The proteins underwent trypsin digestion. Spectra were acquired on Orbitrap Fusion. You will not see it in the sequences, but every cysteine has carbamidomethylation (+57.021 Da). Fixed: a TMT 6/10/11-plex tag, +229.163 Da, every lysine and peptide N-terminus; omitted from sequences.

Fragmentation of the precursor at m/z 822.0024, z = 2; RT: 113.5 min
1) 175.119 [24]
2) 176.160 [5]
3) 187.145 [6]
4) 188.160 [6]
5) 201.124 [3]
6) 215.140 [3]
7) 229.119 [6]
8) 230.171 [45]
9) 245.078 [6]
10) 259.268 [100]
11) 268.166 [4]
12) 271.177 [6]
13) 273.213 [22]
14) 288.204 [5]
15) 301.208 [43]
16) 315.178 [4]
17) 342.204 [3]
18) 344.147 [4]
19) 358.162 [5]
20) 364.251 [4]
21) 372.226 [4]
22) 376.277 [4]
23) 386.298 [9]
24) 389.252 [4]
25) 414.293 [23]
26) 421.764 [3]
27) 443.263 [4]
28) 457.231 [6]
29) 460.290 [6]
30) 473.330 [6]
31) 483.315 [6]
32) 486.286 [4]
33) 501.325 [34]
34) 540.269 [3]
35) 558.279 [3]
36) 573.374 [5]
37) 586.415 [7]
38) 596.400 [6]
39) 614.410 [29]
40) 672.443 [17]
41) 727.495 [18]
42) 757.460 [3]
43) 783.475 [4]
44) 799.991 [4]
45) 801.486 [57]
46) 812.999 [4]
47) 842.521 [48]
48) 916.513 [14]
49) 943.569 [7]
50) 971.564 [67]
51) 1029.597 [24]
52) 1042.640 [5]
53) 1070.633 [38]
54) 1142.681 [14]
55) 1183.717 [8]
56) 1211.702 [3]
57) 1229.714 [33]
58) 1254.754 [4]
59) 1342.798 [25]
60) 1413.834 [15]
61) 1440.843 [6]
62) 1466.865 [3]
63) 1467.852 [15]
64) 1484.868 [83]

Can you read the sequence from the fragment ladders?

The precursor at m/z 822.0024, charge 2+, has a neutral mass of 1641.990 Da.

y ions, from the C-terminus, starting at water plus a proton (19.018):
y1 175.119: +156.101 = R
y2 288.204: +113.085 = L/I
y3 389.252: +101.048 = T
y4 460.290: +71.038 = A
y5 573.374: +113.084 = L/I
y6 672.443: +99.069 = V
y7 801.486: +129.043 = E
y8 916.513: +115.027 = D
y9 1029.597: +113.084 = L/I
y10 1142.681: +113.084 = L/I
y11 1229.714: +87.033 = S
y12 1342.798: +113.084 = L/I
Difference between MH+ and the last y ion: 300.20 = A with the terminal +229.16

Series: b; read from: N-terminus; start: a proton (1.007):
b1 301.208: +300.201 = A with the terminal +229.16
b2 414.293: +113.085 = L/I
b3 501.325: +87.032 = S
b4 614.410: +113.085 = L/I
b5 727.495: +113.085 = L/I
b6 842.521: +115.026 = D
b7 971.564: +129.043 = E
b8 1070.633: +99.069 = V
b9 1183.717: +113.084 = L/I
b10 1254.754: +71.037 = A
How far from the last b ion to MH+ minus water? 370.23 = an unassigned stretch

With a calculated mass of 1641.987 Da, ALSILDEVIATIR is the matched peptide. These steps cannot tell L from I.

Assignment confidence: confident
Peaks accounted for: 175.119 = y(1) | 288.204 = y(2) | 389.252 = y(3) | 460.290 = y(4) | 573.374 = y(5) | 672.443 = y(6) | 801.486 = y(7) | 916.513 = y(8) | 1029.597 = y(9) | 1142.681 = y(10) | 1229.714 = y(11) | 1342.798 = y(12) | 301.208 = b(1) | 414.293 = b(2) | 501.325 = b(3) | 614.410 = b(4) | 727.495 = b(5) | 842.521 = b(6) | 971.564 = b(7) | 1070.633 = b(8) | 1183.717 = b(9) | 1254.754 = b(10) | 271.177 = y(2)-NH3 | 372.226 = y(3)-NH3 | 443.263 = y(4)-NH3 | 783.475 = y(7)-H2O | 1211.702 = y(11)-H2O | 483.315 = b(3)-H2O | 596.400 = b(4)-H2O | 273.213 = a(1) | 386.298 = a(2) | 473.330 = a(3) | 586.415 = a(4) | 943.569 = a(7) | 1042.640 = a(8) | 812.999 = precursor-H2O^2 | 187.145 = TI-CO internal | 201.124 = LS internal | 215.140 = TI internal | 229.119 = LD internal | 245.078 = DE internal | 342.204 = ILD internal | 344.147 = DEV internal | 358.162 = LDE internal | 457.231 = LDEV internal | 230.171 = intact tag